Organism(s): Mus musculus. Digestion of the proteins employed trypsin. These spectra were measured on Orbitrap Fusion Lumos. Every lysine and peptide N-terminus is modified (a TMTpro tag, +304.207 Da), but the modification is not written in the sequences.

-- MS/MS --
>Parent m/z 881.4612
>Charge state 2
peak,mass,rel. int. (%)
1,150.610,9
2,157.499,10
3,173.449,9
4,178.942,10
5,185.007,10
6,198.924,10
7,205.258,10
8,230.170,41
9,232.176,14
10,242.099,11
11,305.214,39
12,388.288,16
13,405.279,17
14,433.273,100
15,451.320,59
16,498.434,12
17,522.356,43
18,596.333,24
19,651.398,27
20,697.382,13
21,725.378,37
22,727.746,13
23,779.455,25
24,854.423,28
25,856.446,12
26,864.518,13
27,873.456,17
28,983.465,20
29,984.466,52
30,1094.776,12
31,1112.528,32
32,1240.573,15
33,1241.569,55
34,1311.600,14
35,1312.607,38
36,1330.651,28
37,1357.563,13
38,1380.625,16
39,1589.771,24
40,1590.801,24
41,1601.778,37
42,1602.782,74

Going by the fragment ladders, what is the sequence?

The neutral mass calculated from the precursor m/z 881.4612 and charge 2+ is 1760.908 Da.

y series, read from the C-terminus, starting from water plus a proton (19.018):
y1 451.320: +432.302 = K(+304.21)
y2 522.356: +71.036 = A
y3 651.398: +129.042 = E
y4 779.455: +128.057 = Q
MH+ minus the last y ion: 982.46 = residues left unassigned

Starting from a proton (1.007), the b series reads from the N-terminus:
b1 433.273: +432.266 = Q with the terminal +304.21
b2 596.333: +163.060 = Y
b3 725.378: +129.045 = E
b4 854.423: +129.045 = E
b5 983.465: +129.042 = E
b7 1240.573: +257.108 = a gap that could be A + W, or E + Q
b8 1311.600: +71.027 = A
MH+ less water exceeds the last b ion by 432.30, corresponding to K(+304.21)

The matched sequence, QYEEEQEAK, has a theoretical mass of 1760.908 Da.

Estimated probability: 99%
Identified fragments: 305.214 cleaved tag; 405.279 a(1); 433.273 b(1); 451.320 y(1); 522.356 y(2); 596.333 b(2); 651.398 y(3); 697.382 a(3); 725.378 b(3); 779.455 y(4); 854.423 b(4); 983.465 b(5); 1240.573 b(7); 1311.600 b(8)